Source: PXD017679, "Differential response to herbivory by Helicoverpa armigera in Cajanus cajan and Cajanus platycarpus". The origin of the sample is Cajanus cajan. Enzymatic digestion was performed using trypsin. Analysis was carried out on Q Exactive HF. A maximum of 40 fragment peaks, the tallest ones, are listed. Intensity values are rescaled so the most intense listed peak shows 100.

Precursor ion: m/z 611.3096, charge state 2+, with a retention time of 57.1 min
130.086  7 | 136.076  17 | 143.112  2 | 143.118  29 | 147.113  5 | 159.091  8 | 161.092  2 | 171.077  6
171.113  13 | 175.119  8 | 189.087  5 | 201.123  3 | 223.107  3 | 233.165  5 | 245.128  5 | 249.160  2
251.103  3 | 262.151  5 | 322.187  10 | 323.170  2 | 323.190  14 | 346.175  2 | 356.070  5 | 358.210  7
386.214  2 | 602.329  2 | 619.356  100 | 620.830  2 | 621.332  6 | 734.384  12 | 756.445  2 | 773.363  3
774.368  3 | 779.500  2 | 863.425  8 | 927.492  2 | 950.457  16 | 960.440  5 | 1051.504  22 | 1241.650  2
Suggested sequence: AVTSEDPFISR
Posterior probability: 0.99
Runners-up: -
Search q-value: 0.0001
Ions assigned:
619.356	y_5
143.118	a_2
1051.504	y_9
950.457	y_8
171.113	b_2
734.384	y_6
175.119	y_1
863.425	y_7
358.210	y_3-NH3
171.077	internal TS-H2O
262.151	y_2
189.087	internal TS
245.128	internal PF
201.123	internal VT
161.092	internal TS-CO
602.329	y_5-NH3